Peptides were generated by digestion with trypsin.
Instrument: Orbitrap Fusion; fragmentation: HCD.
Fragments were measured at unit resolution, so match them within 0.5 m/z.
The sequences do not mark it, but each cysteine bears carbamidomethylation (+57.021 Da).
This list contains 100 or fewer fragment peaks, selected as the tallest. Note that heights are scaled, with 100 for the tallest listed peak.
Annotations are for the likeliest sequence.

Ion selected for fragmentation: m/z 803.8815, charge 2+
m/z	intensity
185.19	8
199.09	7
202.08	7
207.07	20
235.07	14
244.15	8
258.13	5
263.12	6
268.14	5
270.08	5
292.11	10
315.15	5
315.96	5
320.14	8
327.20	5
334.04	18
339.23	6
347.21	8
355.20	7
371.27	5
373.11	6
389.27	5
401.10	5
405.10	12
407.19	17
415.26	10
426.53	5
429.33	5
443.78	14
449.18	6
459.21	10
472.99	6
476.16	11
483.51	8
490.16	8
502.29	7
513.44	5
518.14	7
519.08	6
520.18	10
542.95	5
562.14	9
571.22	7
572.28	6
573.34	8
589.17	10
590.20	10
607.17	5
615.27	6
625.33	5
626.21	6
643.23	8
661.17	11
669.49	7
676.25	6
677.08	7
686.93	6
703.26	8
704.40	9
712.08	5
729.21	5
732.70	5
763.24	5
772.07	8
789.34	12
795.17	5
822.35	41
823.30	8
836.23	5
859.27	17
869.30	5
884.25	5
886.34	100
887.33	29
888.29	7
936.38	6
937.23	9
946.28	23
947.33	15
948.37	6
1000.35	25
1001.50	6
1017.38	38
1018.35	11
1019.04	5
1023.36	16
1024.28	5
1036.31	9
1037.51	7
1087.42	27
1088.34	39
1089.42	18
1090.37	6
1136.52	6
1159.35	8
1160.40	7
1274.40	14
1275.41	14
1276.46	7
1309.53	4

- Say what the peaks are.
  244.15: y2 +PK, 415.26: y4 +GN, 562.14: y5 +M[+15.9949], 661.17: y6 +V, 789.34: y8 +GA, 886.34: y9 +P, 443.78: y9^2, 1000.35: y10 +N, 1087.42: y11 +S, 235.07: b2 +SF, 292.11: b3 +G, 407.19: b4 +D, 520.18: b5 +L, 607.17: b6 +S, 946.28: b10, 643.23: y6-18, 869.30: y9-17, 589.17: b6-18, 703.26: b7-18, 207.07: a2, 1017.38: a11, 887.33: y9 isotope, 947.33: b10 isotope, 1001.50: y10 isotope

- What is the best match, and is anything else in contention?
  SFGDLSNPGAVM[+15.9949]GNPK 99%

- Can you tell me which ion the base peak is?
  m/z 886.34 is labelled y9, which refers to the last 9 residues (PGAVMGNPK), charge 1+.

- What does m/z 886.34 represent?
  Peak m/z 886.34 -> y9: the last 9 residues (PGAVMGNPK), charge 1+.